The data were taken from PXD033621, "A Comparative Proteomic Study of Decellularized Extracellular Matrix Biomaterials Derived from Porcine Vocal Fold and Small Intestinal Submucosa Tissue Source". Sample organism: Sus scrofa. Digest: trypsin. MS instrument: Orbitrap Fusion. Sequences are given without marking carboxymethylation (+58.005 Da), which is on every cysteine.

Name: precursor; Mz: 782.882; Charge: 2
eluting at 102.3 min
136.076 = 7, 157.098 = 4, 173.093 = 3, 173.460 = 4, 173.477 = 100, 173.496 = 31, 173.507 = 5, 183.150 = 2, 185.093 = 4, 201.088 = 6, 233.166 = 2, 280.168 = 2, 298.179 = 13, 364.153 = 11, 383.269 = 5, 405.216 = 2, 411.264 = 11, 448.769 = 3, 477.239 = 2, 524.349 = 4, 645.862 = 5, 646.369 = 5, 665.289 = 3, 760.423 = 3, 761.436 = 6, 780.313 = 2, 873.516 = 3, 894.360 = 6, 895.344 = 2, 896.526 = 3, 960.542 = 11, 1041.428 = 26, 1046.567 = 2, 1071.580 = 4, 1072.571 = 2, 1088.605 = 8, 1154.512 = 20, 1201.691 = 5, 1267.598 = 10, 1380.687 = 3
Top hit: SPLLIFNDCELDK 99%
Modified residues: only the fixed ones
Monoisotopic mass: 1563.7491 Da
Neutral mass: 1563.749 Da
Order taken from the database: S1-P2, C9-K13
Annotation:
157.10 a2
185.09 b2
280.17 b3-H2O
298.18 b3
383.27 a4
411.26 b4
524.35 b5
665.29 y5
780.31 y6
894.36 y7
1041.43 y8
1154.51 y9
1267.60 y10
1380.69 y11